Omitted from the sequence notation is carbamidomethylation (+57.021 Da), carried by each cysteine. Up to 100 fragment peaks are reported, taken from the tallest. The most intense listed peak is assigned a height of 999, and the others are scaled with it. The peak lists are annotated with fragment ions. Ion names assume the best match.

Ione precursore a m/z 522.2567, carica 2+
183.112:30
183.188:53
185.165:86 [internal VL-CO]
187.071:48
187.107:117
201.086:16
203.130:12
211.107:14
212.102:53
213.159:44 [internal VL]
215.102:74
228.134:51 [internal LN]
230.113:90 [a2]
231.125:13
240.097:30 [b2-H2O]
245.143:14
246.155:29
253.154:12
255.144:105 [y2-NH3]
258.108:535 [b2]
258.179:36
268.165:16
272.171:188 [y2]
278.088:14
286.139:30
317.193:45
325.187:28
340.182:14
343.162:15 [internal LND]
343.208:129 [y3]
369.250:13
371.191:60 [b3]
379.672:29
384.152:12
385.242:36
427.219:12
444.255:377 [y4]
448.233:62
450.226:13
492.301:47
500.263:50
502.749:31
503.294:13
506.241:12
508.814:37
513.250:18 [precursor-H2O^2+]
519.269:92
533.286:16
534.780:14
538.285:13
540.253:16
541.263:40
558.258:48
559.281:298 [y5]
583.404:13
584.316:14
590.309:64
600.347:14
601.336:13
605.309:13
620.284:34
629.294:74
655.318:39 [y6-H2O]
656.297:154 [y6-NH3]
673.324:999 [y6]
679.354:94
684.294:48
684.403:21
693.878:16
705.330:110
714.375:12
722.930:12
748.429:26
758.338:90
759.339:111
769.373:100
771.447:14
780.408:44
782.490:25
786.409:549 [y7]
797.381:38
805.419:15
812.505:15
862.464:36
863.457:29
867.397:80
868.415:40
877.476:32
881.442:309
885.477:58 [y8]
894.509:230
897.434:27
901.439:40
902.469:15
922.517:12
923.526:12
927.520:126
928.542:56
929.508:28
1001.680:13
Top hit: [+43.0058]-DVLNDTAPR
Confidence: 99%
Elemental formula: C42H70N14O17
Cleavages seen: 7 of 8
Protein match: Glutamine--tRNA ligase (QARS1, P47897)
Location: 559-567
Taxon: Homo sapiens
Order taken from the database: P8-R9

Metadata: Source species: Homo sapiens. The sample: strain: BT-474; material: cultured breast cancer cells; extract: full proteome, hydrophilic strong anion exchange fractionation; fraction: 8. The protein sample was treated with trypsin for digestion. The peptide ions were fragmented by HCD.